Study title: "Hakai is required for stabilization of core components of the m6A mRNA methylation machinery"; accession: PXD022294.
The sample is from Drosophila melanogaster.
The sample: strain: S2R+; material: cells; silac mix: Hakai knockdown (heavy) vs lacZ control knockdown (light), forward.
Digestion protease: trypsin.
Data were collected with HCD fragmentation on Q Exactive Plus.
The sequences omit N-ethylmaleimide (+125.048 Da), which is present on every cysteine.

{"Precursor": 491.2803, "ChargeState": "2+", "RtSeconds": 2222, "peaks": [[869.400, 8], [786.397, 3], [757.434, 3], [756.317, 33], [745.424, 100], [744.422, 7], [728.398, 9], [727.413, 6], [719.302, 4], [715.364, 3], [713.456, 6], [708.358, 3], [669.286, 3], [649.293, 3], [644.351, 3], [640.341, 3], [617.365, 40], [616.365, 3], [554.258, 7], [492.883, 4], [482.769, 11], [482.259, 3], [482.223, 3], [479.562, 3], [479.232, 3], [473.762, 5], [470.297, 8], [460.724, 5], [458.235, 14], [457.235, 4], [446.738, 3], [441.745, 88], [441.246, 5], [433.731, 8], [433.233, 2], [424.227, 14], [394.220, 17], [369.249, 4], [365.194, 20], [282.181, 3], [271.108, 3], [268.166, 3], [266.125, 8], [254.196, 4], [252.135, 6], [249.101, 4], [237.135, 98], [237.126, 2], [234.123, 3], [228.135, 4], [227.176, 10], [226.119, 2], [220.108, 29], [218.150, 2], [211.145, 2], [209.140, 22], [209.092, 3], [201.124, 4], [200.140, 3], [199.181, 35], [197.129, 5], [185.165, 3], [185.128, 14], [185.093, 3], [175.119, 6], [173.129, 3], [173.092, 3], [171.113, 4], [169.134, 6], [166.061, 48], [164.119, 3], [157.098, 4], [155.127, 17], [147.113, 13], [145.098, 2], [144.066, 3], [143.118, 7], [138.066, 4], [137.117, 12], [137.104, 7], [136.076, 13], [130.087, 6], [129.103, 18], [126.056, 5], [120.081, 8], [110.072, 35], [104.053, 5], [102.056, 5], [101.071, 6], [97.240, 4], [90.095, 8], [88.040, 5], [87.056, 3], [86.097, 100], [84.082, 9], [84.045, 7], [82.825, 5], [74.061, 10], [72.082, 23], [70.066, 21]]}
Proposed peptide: VHQFTLAR(+10.01) (0.99)
Elemental formula: C38[13C]6H70N10[15N]4O11; Calculated monoisotopic mass: 980.5431 Da; Mass error: +3.0 ppm; Share of listed intensity explained: 53%; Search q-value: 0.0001; Precursor neutral mass: 980.546 Da
Peak assignments:
185.128	y1 +R(+10.01)
369.249	y3 +LA
470.297	y4 +T
617.365	y5 +F
745.424	y6 +Q
441.745	y7^2 +H
237.135	b2 +VH
365.194	b3 +Q
727.413	y6-H2O
728.398	y6-NH3
433.233	y7-NH3^2
209.140	a2
482.769	prec-NH3^2
266.125	internal-HQ
72.082	immonium V
74.061	immonium T
84.045	immonium Q-NH3
86.097	immonium L/I
101.071	immonium Q
110.072	immonium H
120.081	immonium F